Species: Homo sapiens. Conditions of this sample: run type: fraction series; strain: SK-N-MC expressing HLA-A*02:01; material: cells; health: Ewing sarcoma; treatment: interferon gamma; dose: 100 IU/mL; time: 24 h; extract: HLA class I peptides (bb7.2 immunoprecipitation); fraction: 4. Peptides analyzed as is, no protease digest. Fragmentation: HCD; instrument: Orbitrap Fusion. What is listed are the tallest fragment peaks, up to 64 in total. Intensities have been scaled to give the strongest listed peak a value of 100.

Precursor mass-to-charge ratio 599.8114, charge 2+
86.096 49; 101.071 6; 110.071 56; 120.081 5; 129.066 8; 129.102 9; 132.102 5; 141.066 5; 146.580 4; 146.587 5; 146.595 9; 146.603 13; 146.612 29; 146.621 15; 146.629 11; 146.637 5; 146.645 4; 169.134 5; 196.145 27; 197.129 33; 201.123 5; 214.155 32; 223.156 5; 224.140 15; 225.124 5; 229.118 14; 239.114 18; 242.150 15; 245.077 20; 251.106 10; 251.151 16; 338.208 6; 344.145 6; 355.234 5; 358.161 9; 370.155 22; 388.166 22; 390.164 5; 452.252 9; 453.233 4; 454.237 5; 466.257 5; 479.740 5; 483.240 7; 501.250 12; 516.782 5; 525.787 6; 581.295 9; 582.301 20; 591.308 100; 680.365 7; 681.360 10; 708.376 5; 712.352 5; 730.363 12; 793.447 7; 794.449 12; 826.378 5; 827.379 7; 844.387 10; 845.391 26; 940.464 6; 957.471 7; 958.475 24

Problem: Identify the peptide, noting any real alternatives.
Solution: QLLDEVLHTM
Match probability: 99%

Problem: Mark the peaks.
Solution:
86.096,immonium L/I
101.071,a1
110.071,immonium H
201.123,int LD-CO
214.155,a2
223.156,int LH-CO
224.140,b2-H2O
225.124,b2-NH3
229.118,int LD
239.114,int HT
242.150,b2
245.077,int DE
251.106,y2
251.151,int LH
338.208,b3-NH3
344.145,int DEV
355.234,b3
358.161,int LDE
370.155,y3-H2O
388.166,y3
452.252,b4-H2O
453.233,b4-NH3
483.240,y4-H2O
501.250,y4
581.295,b5-H2O
680.365,b6-H2O
793.447,b7-H2O
826.378,y7-H2O
844.387,y7
957.471,y8

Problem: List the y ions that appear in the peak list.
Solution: y2, y3, y4, y7 and y8.

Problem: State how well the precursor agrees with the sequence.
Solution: Taking 599.8105 as the calculated m/z, the error equals +1.6 ppm.